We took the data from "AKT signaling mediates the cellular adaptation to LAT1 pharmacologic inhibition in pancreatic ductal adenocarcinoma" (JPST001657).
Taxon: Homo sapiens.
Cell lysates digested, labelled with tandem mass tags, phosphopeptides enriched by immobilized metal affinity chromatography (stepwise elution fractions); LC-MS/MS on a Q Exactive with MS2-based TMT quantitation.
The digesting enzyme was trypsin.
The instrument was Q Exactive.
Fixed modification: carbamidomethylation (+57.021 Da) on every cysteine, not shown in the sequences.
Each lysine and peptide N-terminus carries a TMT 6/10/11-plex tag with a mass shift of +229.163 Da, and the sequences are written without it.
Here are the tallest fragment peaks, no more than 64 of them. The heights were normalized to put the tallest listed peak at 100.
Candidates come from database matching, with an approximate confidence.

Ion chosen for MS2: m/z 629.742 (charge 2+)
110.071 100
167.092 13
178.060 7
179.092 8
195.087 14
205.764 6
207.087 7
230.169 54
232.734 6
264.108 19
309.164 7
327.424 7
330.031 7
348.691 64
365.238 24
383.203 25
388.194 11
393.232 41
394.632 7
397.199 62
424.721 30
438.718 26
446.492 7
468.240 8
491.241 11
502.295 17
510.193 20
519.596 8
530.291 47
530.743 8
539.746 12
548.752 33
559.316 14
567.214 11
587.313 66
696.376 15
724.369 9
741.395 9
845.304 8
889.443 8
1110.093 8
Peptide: YPDMS(+79.97)T(+79.97)R
ID confidence: 0.60
Neutral mass: 1257.469 Da
Fragment ions: 393.232 is b1; 587.313 is b3-H2O; 365.238 is a1; 230.169 is whole tag